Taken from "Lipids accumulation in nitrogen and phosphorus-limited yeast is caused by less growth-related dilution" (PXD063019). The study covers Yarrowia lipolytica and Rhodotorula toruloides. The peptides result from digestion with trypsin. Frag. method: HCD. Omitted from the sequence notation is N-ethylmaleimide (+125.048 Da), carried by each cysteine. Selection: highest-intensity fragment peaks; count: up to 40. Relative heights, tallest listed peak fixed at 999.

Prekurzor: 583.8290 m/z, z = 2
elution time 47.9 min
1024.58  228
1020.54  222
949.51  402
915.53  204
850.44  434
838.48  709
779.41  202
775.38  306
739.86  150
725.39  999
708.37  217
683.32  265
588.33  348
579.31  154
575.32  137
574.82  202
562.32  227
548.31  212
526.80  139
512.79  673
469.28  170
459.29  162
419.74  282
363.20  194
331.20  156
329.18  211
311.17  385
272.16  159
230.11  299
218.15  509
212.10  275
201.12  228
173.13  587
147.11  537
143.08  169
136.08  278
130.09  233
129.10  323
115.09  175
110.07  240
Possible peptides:
1) AASVLHEAAVAK, probability 0.99
PTMs: none; Formula: C51H87N15O16; Matched intensity: 78%; Bond coverage: 11 of 11; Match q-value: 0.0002; Measured neutral mass: 1165.643 Da
Explained peaks:
1024.58  228 (y10)
1020.54  222 (b11)
949.51  402 (b10)
915.53  204 (unassigned)
850.44  434 (b9)
838.48  709 (y8)
779.41  202 (b8)
775.38  306 (unassigned)
739.86  150 (unassigned)
725.39  999 (y7)
708.37  217 (b7)
683.32  265 (unassigned)
588.33  348 (y6)
579.31  154 (unassigned)
575.32  137 (precursor-NH3(2+))
574.82  202 (precursor-H2O(2+))
562.32  227 (unassigned)
548.31  212 (y11(2+))
526.80  139 (unassigned)
512.79  673 (y10(2+))
469.28  170 (y9(2+))
459.29  162 (y5)
419.74  282 (y8(2+))
363.20  194 (y7(2+))
331.20  156 (unassigned)
329.18  211 (b4)
311.17  385 (b4-H2O)
272.16  159 (unassigned)
230.11  299 (b3)
218.15  509 (y2)
212.10  275 (b3-H2O)
201.12  228 (y2-NH3)
173.13  587 (unassigned)
147.11  537 (y1)
143.08  169 (b2)
136.08  278 (unassigned)
130.09  233 (y1-NH3)
129.10  323 (y1-H2O)
115.09  175 (a2)
110.07  240 (immonium H)